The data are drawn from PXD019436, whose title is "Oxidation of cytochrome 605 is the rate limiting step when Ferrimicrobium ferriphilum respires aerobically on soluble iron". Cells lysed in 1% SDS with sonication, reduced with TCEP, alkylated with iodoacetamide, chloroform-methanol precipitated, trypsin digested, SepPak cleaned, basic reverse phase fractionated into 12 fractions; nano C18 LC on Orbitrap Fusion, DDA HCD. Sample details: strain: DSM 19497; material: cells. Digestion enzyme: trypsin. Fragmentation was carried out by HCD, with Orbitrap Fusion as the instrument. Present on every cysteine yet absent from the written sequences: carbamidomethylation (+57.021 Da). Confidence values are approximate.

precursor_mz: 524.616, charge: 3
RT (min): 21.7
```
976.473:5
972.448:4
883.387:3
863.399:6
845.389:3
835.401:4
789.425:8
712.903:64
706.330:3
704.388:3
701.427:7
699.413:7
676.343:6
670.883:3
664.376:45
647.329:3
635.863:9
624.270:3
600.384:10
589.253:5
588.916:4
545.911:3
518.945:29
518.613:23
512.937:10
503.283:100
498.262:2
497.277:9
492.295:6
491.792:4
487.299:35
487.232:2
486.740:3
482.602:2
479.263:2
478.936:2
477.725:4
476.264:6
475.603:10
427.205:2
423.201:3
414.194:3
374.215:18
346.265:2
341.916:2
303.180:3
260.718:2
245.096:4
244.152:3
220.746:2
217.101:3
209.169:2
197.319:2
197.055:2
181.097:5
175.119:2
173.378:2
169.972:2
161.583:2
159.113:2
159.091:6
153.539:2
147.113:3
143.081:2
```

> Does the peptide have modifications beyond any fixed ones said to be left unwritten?
Yes. What should be reported: oxidation on M1.

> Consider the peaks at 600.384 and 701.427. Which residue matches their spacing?
Taking the difference yields 101.043, in agreement with threonine (T), residue mass 101.048.

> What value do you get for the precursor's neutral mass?
1570.826 Da, which is the difference m/z − 1.00728 multiplied by 3.

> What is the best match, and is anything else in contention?
#1 M(+15.99)PGNRPTTTILAQR | 99%

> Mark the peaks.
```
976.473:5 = unknown
972.448:4 = b9
883.387:3 = unknown
863.399:6 = unknown
845.389:3 = unknown
835.401:4 = unknown
789.425:8 = unknown
712.903:64 = y13++
706.330:3 = unknown
704.388:3 = y13-NH3++
701.427:7 = y6
699.413:7 = unknown
676.343:6 = unknown
670.883:3 = unknown
664.376:45 = y12++
647.329:3 = unknown
635.863:9 = y11++
624.270:3 = unknown
600.384:10 = y5
589.253:5 = unknown
588.916:4 = unknown
545.911:3 = unknown
518.945:29 = parent-NH3+++
518.613:23 = parent-H2O+++
512.937:10 = unknown
503.283:100 = parent-CH4SO+++
498.262:2 = unknown
497.277:9 = unknown
492.295:6 = unknown
491.792:4 = y9-H2O++
487.299:35 = y4
487.232:2 = unknown
486.740:3 = b9++
482.602:2 = unknown
479.263:2 = unknown
478.936:2 = unknown
477.725:4 = b9-H2O++
476.264:6 = unknown
475.603:10 = y13+++
427.205:2 = b8-H2O++
423.201:3 = unknown
414.194:3 = unknown
374.215:18 = y3
346.265:2 = unknown
341.916:2 = unknown
303.180:3 = y2
260.718:2 = unknown
245.096:4 = b2
244.152:3 = y4++
220.746:2 = unknown
217.101:3 = a2
209.169:2 = unknown
197.319:2 = unknown
197.055:2 = unknown
181.097:5 = b2-CH4SO
175.119:2 = y1
173.378:2 = unknown
169.972:2 = unknown
161.583:2 = unknown
159.113:2 = unknown
159.091:6 = unknown
153.539:2 = unknown
147.113:3 = unknown
143.081:2 = unknown
```